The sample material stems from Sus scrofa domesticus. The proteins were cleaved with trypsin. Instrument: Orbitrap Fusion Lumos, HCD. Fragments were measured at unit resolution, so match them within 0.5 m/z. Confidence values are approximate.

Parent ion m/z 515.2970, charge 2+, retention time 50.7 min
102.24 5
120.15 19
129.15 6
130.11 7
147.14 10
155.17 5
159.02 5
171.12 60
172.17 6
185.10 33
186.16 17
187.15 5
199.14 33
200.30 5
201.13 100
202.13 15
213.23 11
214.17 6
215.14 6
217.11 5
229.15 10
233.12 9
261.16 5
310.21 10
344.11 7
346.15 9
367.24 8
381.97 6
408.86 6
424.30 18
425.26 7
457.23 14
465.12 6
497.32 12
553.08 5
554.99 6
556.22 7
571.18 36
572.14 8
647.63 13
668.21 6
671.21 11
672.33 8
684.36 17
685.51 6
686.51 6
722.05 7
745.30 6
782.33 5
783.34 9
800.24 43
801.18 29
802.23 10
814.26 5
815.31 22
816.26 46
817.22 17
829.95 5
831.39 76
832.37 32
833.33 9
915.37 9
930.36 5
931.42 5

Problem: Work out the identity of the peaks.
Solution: 155.17 (y1 +K(+8.01)); 367.24 (y3 +PD); 424.30 (y4 +G); 571.18 (y5 +F); 684.36 (y6 +I); 831.39 (y7 +F); 199.14 (b2 +VV); 346.15 (b3 +F); 171.12 (a2); 120.15 (imm. F); 425.26 (y4 13C); 572.14 (y5 13C); 685.51 (y6 13C); 832.37 (y7 13C)

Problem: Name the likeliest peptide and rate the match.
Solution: VVFIFGPDK(+8.01)
Conf.: high

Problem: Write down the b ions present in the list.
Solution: b2 and b3.

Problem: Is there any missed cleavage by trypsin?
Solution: There are none.

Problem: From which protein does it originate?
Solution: Peroxiredoxin-6 (PRDX6, Q9TSX9), residues 133 to 141; it is shared, with other genes numbering 3.

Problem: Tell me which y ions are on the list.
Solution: y1, y3, y4, y5, y6 and y7.